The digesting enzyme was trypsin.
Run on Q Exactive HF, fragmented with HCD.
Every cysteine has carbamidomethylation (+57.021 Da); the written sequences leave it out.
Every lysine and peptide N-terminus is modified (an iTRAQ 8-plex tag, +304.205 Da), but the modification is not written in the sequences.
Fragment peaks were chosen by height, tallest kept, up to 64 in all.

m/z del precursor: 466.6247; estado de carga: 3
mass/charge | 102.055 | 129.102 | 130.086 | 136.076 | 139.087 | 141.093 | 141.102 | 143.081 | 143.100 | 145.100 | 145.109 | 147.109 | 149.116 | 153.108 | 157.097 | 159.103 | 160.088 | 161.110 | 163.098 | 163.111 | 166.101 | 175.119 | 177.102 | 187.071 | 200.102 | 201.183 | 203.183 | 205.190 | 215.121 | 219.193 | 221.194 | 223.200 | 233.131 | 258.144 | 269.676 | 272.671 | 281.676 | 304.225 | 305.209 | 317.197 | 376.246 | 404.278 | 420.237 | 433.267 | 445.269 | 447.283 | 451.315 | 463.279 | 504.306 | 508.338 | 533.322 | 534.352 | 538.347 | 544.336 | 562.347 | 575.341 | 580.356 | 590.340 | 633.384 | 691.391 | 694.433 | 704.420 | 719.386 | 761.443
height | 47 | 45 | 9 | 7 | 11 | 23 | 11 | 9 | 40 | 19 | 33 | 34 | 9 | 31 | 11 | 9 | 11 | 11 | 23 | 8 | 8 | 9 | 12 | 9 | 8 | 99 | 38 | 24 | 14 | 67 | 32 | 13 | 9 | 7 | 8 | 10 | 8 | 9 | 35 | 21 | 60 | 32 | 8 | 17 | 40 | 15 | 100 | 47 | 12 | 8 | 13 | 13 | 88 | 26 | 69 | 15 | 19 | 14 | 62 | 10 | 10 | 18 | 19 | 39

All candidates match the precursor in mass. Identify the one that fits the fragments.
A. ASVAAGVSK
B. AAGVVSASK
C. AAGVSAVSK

The answer is ASVAAGVSK, option A.

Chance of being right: 99%
Peak identities: y1 (451.32); y2 (538.35); b3 (562.35); b4 (633.38); b1 (376.25); b2 (463.28); b2-H2O (445.27); b6 (761.44); whole tag (305.21); b3-H2O (544.34); b5 (704.42); a3 (534.35); y4 (694.43); y2++ (269.68); AAG internal (200.10); SVA internal (258.14)